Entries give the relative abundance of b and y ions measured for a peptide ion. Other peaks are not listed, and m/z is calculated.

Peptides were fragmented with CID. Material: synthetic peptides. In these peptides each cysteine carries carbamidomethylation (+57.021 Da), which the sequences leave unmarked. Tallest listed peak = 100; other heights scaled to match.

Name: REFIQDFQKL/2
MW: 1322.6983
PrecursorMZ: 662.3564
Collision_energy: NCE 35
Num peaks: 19
260.197 24 y2
286.151 3 b2
337.685 1 b5++
388.255 4 y3
395.198 3 b6++
433.219 6 b3
468.732 4 b7++
535.324 34 y4
546.303 26 b4
596.809 9 b9++
650.351 5 y5
674.362 19 b5
778.409 4 y6
789.389 86 b6
891.493 2 y7
936.457 41 b7
1038.562 2 y8
1064.516 100 b8
1192.611 5 b9

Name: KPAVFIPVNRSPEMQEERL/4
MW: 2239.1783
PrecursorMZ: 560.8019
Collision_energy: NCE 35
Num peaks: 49
209.126 1 y3++
226.155 1 b2
272.168 1 b5++
273.648 1 y4++
288.203 1 y2
297.192 1 b3
328.710 6 b6++
337.677 2 y5++
377.237 4 b7++
396.261 1 b4
403.197 3 y6++
417.246 3 y3
425.543 1 y10+++
426.771 2 b8++
436.259 1 b12+++
463.558 1 y11+++
479.273 1 b13+++
483.792 1 b9++
522.954 8 b14+++
528.931 100 y13+++
543.329 18 b5
546.288 8 y4
565.640 1 b15+++
605.359 2 b11++
608.654 1 b16+++
615.649 1 y15+++
637.812 1 y10++
648.672 1 y16+++
656.413 27 b6
672.351 1 y17+++
674.347 3 y5
694.833 13 y11++
704.702 2 y18+++
718.406 13 b13++
744.367 5 y12++
753.466 1 b7
783.927 7 b14++
792.894 56 y13++
805.387 1 y6
847.956 1 b15++
852.534 1 b8
912.477 1 b16++
934.430 1 y7
966.577 1 b9
972.504 1 y16++
976.999 1 b17++
1031.483 1 y8
1056.549 1 y18++
1118.515 1 y9

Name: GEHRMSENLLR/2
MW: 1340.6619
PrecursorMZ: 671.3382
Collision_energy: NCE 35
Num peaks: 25
288.203 1 y2
306.140 1 b5++
324.130 1 b3
366.206 1 y6++
401.287 1 y3
414.177 1 b7++
431.726 1 y7++
471.198 3 b8++
480.231 2 b4
509.777 2 y8++
515.330 9 y4
527.740 7 b9++
578.306 100 y9++
584.282 3 b10++
611.272 1 b5
644.373 1 y5
698.304 1 b6
731.405 4 y6
827.346 7 b7
862.445 10 y7
941.389 2 b8
1018.546 1 y8
1054.474 3 b9
1167.557 7 b10
1284.648 1 y10

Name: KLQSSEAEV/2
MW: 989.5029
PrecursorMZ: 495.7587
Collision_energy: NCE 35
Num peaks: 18
229.142 12 b4++
242.186 3 b2
247.129 6 y2
318.166 6 y3
337.179 1 b6++
370.245 23 b3
372.698 4 b7++
437.219 74 b8++
447.209 4 y4
457.277 5 b4
534.241 3 y5
544.309 5 b5
621.273 16 y6
673.352 16 b6
744.389 29 b7
749.331 6 y7
862.415 5 y8
873.431 100 b8

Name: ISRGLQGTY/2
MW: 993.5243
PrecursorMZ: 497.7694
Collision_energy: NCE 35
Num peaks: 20
182.081 51 y1
201.123 5 b2
264.169 1 b5++
283.129 17 y2
328.198 4 b6++
340.150 22 y3
357.224 10 b3
397.711 2 y7++
407.233 34 b8++
414.246 3 b4
441.227 2 y8++
468.209 18 y4
527.330 35 b5
581.293 1 y5
638.314 4 y6
655.389 100 b6
712.410 25 b7
794.416 9 y7
813.458 52 b8
881.448 8 y8

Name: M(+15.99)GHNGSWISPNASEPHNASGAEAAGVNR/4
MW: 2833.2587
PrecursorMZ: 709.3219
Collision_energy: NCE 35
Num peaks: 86
223.130 1 y4++
228.587 1 b4++
258.648 1 y5++
289.162 1 y2
294.167 1 y6++
342.123 1 b3
358.688 1 y7++
388.230 7 y3
393.653 3 b7++
394.206 1 y8++
418.538 1 y13+++
422.717 1 y9++
445.252 44 y4
450.195 12 b8++
450.888 1 y14+++
456.166 1 b4
466.233 1 y10++
493.711 22 b9++
493.903 22 y15+++
513.187 1 b5
516.289 19 y5
522.913 2 y16+++
542.237 3 b10++
558.773 3 y12++
573.583 2 b16+++
584.607 1 y18+++
587.326 12 y6
599.259 2 b11++
600.219 5 b6
611.597 11 b17+++
616.958 100 y19+++
627.303 3 y13++
634.777 14 b12++
635.276 14 b18+++
645.968 36 y20+++
664.287 3 b19+++
675.829 13 y14++
678.294 5 b13++
683.294 7 b20+++
683.663 7 y21+++
716.369 3 y7
740.350 5 y15++
742.815 12 b14++
745.689 1 y22+++
749.987 31 b22+++
773.666 63 b23+++
783.866 15 y16++
786.299 12 b7
787.406 6 y8
791.341 8 b15++
793.707 2 y24+++
797.345 42 b24+++
816.352 13 b25+++
819.385 4 y17++
831.722 2 y25+++
844.427 1 y9
849.375 7 b26+++
859.871 2 b16++
876.406 5 y18++
877.408 1 y26+++
887.390 2 b27+++
899.383 25 b8
916.892 6 b17++
924.933 81 y19++
931.459 4 y10
952.411 3 b18++
968.449 50 y20++
986.415 39 b9
995.927 4 b19++
1002.496 1 y11
1024.437 6 b20++
1024.991 6 y21++
1059.956 6 b21++
1083.468 1 b10
1116.539 1 y12
1124.477 4 b22++
1159.996 5 b23++
1161.547 1 y23++
1197.511 1 b11
1224.025 2 b25++
1253.598 1 y13
1268.548 1 b12
1315.608 1 y26++
1350.651 1 y14
1484.622 1 b14
1751.806 1 y18

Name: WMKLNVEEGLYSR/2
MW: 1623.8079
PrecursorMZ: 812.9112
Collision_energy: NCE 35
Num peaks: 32
262.151 2 y2
318.127 5 b2
425.214 8 y3
427.206 1 y7++
446.222 5 b3
451.234 1 b7++
476.740 1 y8++
515.755 1 b8++
533.762 1 y9++
538.298 2 y4
544.266 1 b9++
559.306 26 b4
590.304 1 y10++
595.320 21 y5
654.351 100 y11++
673.349 7 b5
682.339 1 b11++
719.872 16 y12++
724.362 22 y6
772.417 16 b6
853.405 43 y7
901.460 7 b7
952.473 22 y8
1030.503 8 b8
1066.516 69 y9
1087.524 2 b9
1179.600 59 y10
1200.608 5 b10
1307.695 14 y11
1363.672 3 b11
1438.736 1 y12
1450.703 1 b12

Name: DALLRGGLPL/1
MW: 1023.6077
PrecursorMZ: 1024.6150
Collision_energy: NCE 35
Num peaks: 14
300.155 1 b3
342.239 1 y3
399.260 1 y4
413.239 1 b4
456.282 1 y5
569.341 7 b5
612.383 2 y6
626.362 1 b6
683.383 3 b7
725.467 2 y7
796.468 15 b8
838.551 2 y8
893.520 6 b9
909.588 100 y9

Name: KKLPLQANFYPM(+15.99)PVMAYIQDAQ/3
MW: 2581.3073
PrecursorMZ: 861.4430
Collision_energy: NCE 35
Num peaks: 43
257.197 1 b2
333.140 2 y3
370.281 1 b3
390.261 1 b7++
447.282 1 b8++
461.199 4 y4
467.334 1 b4
520.816 10 b9++
574.283 3 y5
580.418 2 b5
602.348 27 b10++
650.874 2 b11++
708.477 6 b6
724.392 28 b12++
737.346 3 y6
779.514 1 b7
808.384 7 y7
822.453 16 b14++
887.973 15 b15++
893.557 1 b8
923.491 13 b16++
939.424 5 y8
1005.023 30 b17++
1038.492 1 y9
1040.625 3 b9
1061.565 50 b18++
1125.594 37 b19++
1135.545 9 y10
1183.108 27 b20++
1203.688 2 b10
1218.626 100 b21++
1227.613 1 y21++
1282.581 1 y11
1300.741 1 b11
1379.633 9 y12
1447.777 1 b12
1542.697 3 y13
1544.829 1 b13
1643.898 1 b14
1689.765 1 y14
1774.938 1 b15
1803.808 1 y15
1874.845 1 y16